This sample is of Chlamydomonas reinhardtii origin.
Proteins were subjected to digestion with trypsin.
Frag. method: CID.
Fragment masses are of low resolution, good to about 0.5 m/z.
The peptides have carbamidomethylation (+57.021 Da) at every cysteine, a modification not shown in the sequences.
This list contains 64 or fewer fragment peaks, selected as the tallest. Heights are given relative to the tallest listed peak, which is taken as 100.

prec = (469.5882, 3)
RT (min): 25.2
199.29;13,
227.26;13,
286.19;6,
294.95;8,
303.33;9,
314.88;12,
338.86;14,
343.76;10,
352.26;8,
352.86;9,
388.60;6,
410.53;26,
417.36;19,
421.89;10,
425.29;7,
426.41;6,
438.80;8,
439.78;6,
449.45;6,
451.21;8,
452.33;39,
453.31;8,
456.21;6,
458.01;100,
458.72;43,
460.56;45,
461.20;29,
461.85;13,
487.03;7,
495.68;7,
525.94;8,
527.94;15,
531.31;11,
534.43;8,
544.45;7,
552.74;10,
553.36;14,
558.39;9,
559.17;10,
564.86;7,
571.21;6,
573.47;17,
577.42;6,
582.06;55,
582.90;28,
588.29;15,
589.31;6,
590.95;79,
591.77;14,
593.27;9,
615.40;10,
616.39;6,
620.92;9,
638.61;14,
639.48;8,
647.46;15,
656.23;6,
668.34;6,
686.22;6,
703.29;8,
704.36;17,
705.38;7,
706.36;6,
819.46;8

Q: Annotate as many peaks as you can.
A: 303.33 is y2 +QR; 417.36 is y3 +N; 531.31 is y4 +N; 588.29 is y5 +G; 703.29 is y6 +D; 352.26 is y6^2; 590.95 is y11^2; 647.46 is y12^2 +L; 227.26 is b2 +LL; 704.36 is b7; 819.46 is b8 +D; 410.53 is b8^2; 438.80 is b9^2 +G; 552.74 is b11^2 +NN; 582.06 is y11-H2O^2; 199.29 is a2; 534.43 is b5 or y10^2; 589.31 is y5+i; 705.38 is b7+i

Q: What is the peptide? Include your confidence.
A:
#1 LLLHGGLDGNNQR - 99%

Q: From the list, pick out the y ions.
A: y2, y3, y4, y5, y6, y11 and y12.

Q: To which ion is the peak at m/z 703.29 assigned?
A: For m/z 703.29, the assignment is y6: the last 6 residues (DGNNQR), charge 1+.